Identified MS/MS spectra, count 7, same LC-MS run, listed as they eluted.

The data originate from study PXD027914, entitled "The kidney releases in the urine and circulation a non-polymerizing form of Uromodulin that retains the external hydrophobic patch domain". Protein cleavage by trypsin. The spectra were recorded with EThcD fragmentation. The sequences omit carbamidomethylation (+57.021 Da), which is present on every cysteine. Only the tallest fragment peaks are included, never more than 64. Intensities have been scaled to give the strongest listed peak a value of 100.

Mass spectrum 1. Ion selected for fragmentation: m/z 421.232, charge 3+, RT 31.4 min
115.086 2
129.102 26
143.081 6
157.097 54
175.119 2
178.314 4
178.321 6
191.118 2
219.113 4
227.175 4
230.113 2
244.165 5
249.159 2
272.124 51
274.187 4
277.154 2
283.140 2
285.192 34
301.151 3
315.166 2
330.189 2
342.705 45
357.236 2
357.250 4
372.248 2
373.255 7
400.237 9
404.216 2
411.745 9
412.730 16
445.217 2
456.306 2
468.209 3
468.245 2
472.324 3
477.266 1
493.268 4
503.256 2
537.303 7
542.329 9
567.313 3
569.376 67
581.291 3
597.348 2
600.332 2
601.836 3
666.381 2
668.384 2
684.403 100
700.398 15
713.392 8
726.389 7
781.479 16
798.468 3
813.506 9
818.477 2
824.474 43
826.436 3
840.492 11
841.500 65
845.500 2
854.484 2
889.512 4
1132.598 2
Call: YLDKLPAADQK (prob. 0.90)
Modified residues: none | Bond coverage: 7 of 10
Fragment ions: 129.102 [y1-H2O+]; 249.159 [a2+]; 277.154 [b2+]; 315.166 [y6++]; 445.217 [z4+]; 493.268 [y9++]; 537.303 [c4+]; 713.392 [b6-NH3+]; 726.389 [z7+]; 818.477 [c7+]; 854.484 [z8+]; 889.512 [c8+]; 1132.598 [c10+]
Looks chimeric with: GVDPVVVR/2 at m/z 420.75, with 157.097 [b2+]; 175.119 [y1+]; 272.124 [b3+]; 274.187 [y2+]; 373.255 [y3+]; 468.245 [b5+]; 472.324 [y4+]; 567.313 [b6+]; 569.376 [y5+]; 666.381 [b7+]; 684.403 [y6+]

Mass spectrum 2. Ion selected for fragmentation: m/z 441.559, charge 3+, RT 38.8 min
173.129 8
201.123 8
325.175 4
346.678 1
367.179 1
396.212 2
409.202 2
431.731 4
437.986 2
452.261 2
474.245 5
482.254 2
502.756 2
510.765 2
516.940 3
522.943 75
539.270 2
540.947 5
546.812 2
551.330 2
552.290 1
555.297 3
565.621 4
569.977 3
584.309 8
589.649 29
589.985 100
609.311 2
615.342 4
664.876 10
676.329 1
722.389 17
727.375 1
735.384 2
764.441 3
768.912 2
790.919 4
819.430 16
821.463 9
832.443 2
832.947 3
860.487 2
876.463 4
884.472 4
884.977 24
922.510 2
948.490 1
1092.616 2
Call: MLDTLSLATDSR (prob. 0.90)
Modified residues: none | Bond coverage: 3 of 11
Fragment ions: 367.179 [z7++]; 431.731 [y8++]; 474.245 [z9++]; 482.254 [y9++]

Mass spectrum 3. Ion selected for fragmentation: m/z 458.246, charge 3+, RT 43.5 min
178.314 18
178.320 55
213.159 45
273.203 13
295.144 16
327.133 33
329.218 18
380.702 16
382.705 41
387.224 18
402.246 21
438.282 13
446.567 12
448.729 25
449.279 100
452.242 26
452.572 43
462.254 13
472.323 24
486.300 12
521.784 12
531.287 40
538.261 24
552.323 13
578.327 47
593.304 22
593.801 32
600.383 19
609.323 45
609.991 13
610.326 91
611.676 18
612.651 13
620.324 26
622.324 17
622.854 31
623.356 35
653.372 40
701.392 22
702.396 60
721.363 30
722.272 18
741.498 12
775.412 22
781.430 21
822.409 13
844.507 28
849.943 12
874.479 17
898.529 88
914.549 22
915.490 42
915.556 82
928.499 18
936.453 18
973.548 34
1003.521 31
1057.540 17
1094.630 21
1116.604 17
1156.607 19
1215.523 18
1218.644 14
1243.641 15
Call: AVHINTQFEVSK (prob. 0.99)
Modified residues: none | Bond coverage: 9 of 11
Fragment ions: 382.705 [b7++]; 438.282 [c4+]; 452.242 [p-H2O+++]; 452.572 [p-NH3+++]; 462.254 [y4+]; 552.323 [c5+]; 593.304 [z5+]; 593.801 [z10++]; 609.323 [y5+]; 622.324 [c11++]; 653.372 [c6+]; 721.363 [z6+]; 781.430 [c7+]; 822.409 [z7+]; 928.499 [c8+]; 936.453 [z8+]; 1057.540 [c9+]; 1156.607 [c10+]; 1243.641 [c11+]

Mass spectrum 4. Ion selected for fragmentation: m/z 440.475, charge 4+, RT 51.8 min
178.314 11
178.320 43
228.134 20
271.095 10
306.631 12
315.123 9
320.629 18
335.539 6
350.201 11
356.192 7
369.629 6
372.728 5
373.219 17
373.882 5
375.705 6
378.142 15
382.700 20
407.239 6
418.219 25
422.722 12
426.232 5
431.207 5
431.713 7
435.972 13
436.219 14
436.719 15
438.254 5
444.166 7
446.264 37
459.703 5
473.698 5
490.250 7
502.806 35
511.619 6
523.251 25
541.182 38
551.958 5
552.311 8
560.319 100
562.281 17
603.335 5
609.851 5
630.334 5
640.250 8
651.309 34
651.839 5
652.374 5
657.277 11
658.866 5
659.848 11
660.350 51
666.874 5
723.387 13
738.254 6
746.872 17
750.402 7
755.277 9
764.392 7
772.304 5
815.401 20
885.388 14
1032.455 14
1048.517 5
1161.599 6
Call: HCENVDIFILHPHK (prob. 0.99)
Modified residues: only the fixed ones | Bond coverage: 9 of 13
Fragment ions: 271.095 [b4++]; 315.123 [c2+]; 320.629 [b5++]; 335.539 [y8+++]; 369.629 [b6-NH3++]; 372.728 [y6++]; 373.882 [y9+++]; 378.142 [b6++]; 435.972 [p-H2O++++]; 436.219 [p-NH3++++]; 438.254 [z7++]; 444.166 [c3+]; 446.264 [y7++]; 502.806 [y8++]; 541.182 [b4+]; 552.311 [z9++]; 560.319 [y9++]; 609.851 [y10++]; 640.250 [b5+]; 657.277 [c5+]; 658.866 [z11++]; 666.874 [y11++]; 723.387 [z12++]; 738.254 [b6-NH3+]; 746.872 [c12++]; 755.277 [b6+]; 772.304 [c6+]; 815.401 [c13++]; 885.388 [c7+]; 1032.455 [c8+]

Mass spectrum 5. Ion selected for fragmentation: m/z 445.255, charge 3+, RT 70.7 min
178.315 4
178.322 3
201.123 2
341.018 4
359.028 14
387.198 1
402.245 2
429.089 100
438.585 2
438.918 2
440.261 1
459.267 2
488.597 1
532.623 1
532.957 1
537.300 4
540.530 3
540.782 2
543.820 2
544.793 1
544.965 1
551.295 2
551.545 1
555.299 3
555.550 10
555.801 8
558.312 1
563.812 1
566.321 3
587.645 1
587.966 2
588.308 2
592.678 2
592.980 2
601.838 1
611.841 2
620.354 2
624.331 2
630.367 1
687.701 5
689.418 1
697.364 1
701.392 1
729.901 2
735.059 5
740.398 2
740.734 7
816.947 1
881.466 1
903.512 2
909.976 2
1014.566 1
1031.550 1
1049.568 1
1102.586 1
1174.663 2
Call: FLGAALDLTERK (prob. 0.90)
Modified residues: none | Bond coverage: 3 of 11
Fragment ions: 537.300 [y10++]; 630.367 [z5+]; 1031.550 [b10+]

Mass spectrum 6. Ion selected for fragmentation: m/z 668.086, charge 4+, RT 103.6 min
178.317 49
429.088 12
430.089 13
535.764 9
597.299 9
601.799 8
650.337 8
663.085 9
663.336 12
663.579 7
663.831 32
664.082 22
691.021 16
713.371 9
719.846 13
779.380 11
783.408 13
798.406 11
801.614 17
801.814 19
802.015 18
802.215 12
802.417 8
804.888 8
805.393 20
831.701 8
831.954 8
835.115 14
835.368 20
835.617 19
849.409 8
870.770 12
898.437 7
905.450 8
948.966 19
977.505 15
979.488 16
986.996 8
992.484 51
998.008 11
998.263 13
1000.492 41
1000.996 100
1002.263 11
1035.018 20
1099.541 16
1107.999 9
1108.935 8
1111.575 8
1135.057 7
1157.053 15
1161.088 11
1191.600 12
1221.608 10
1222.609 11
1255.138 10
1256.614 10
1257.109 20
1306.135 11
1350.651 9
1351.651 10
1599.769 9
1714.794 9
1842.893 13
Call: NGTLIMIDDDRILEHLSDEDKAR (prob. 0.90)
Modified residues: none | Bond coverage: 9 of 22
Fragment ions: 535.764 [y9++]; 663.579 [p-H2O++++]; 663.831 [p-NH3++++]; 664.082 [p-NH3++++ isotope]; 713.371 [y12++]; 783.408 [z13++]; 898.437 [z15++]; 977.505 [c17++]; 1035.018 [c18++]; 1099.541 [c19++]; 1157.053 [c20++]; 1256.614 [c22++]; 1257.109 [c22++ isotope]

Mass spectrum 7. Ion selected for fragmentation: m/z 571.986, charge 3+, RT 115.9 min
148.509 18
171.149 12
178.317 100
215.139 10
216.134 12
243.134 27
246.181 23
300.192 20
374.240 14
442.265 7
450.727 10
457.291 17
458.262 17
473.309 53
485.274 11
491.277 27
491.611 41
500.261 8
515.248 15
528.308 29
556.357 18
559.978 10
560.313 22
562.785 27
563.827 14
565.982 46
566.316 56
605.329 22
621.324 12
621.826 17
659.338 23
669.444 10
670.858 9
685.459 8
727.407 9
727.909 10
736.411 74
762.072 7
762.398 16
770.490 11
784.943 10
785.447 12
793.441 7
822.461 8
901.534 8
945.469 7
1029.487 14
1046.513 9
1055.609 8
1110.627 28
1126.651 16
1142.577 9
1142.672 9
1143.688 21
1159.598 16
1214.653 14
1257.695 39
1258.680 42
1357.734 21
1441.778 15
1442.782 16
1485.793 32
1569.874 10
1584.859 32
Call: EIPTFAPGDTIVVQVK (prob. 0.99)
Modified residues: none | Bond coverage: 13 of 15
Fragment ions: 215.139 [a2+]; 243.134 [b2+]; 246.181 [y2+]; 374.240 [y3+]; 442.265 [y8-H2O++]; 457.291 [z4+]; 458.262 [c4+]; 473.309 [y4+]; 491.277 [y14+++]; 491.611 [y14+++ isotope]; 528.308 [y10++]; 556.357 [z5+]; 563.827 [y11++]; 565.982 [p-H2O+++]; 566.316 [p-H2O+++ isotope]; 605.329 [c5+]; 659.338 [b6+]; 669.444 [z6+]; 685.459 [y6+]; 727.407 [y14-H2O++]; 727.909 [y14-H2O++ isotope]; 736.411 [y14++]; 770.490 [z7+]; 784.943 [z15++]; 785.447 [z15++ isotope]; 901.534 [y8+]; 945.469 [c9+]; 1029.487 [b10+]; 1046.513 [c10+]; 1055.609 [y10+]; 1110.627 [z11+]; 1126.651 [y11+]; 1142.577 [b11+]; 1159.598 [c11+]; 1257.695 [z12+]; 1357.734 [c13+]; 1485.793 [c14+]; 1584.859 [c15+]